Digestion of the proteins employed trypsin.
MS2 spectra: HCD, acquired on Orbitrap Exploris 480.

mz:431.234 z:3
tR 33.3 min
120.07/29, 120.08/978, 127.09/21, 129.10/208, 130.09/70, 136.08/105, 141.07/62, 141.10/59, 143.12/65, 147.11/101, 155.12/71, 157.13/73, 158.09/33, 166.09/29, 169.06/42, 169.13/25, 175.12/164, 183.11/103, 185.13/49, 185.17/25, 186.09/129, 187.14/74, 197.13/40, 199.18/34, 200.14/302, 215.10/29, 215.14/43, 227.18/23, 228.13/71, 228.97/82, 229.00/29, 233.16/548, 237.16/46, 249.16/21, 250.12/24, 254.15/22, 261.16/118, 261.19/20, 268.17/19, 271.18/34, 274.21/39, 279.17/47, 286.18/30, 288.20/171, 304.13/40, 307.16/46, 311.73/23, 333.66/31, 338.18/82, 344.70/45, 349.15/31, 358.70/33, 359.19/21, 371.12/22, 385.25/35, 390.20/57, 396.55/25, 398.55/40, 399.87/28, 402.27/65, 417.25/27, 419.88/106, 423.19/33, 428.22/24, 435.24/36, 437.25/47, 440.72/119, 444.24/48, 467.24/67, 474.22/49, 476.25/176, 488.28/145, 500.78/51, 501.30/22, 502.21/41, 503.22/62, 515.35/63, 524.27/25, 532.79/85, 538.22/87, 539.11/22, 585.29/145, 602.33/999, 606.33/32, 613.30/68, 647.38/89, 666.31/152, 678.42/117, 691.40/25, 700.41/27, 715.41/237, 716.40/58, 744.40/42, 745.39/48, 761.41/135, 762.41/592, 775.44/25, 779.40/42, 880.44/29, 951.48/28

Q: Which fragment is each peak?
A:
y1 +K 147.11
y3 +M[Oxidation]E 423.19
y4 +D 538.22
y5 +K 666.31
y5++ 333.66
y6 +I 779.40
y6++ 390.20
y7 +T 880.44
y7++ 440.72
y8 +A 951.48
y8++ 476.25
y9++ +L 532.79
b2 +NL 228.13
y1-H2O 129.10
y1-NH3 130.09
y3-CH4SO 359.19
y4-CH4SO 474.22
y8-CH4SO++ 444.24
y8-H2O++ 467.24
y9-CH4SO++ 500.78
y9-NH3++ 524.27
a2 200.14

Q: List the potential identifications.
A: NLLATIKDM[Oxidation]EK
Conf.: high

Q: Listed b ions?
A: b2.

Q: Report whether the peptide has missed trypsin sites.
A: The sequence shows 1: after K7.

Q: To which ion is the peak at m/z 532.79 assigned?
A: m/z 532.79 is y9++: the last 9 residues (LATIKDMEK), charge 2+.

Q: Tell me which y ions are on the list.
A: y1, y3, y4, y5, y6, y7, y8 and y9.